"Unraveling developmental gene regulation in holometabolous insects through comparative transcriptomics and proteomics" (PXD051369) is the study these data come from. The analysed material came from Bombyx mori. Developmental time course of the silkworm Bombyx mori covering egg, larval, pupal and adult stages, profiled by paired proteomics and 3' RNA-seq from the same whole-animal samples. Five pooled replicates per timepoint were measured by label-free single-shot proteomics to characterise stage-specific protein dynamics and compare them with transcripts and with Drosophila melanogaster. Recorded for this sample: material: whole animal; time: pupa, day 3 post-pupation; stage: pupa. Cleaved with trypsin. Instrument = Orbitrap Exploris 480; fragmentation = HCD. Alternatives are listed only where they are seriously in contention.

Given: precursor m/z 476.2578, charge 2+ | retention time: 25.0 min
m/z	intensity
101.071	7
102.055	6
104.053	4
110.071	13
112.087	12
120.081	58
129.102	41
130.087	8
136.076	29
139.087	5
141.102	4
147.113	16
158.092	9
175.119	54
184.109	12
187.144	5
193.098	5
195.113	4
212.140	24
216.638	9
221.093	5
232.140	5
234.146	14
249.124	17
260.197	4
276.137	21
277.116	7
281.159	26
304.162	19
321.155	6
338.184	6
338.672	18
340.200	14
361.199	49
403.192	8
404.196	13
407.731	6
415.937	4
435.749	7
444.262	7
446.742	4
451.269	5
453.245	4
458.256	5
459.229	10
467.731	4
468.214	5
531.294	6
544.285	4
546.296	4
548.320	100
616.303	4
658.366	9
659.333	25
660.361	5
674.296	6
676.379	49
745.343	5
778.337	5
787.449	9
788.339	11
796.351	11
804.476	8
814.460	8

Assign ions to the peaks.
y4 = 548.320, y1 = 175.119, y5 = 676.379, Imm-Y = 136.076, b2-CH4SO = 212.140, b2 = 276.137, b3-CH4SO = 340.200, b3 = 404.196, Imm-R-NH3 = 112.087, y6-NH3 = 787.449, y1-NH3 = 158.092, y6 = 804.476, Imm-Q = 101.071, prec-CH4SO²⁺ = 444.262, y2 = 338.184, y4-NH3 = 531.294, y2-NH3 = 321.155, y3 = 451.269, Imm-M = 104.053

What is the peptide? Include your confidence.
M[Oxidation]KQPLYR 99%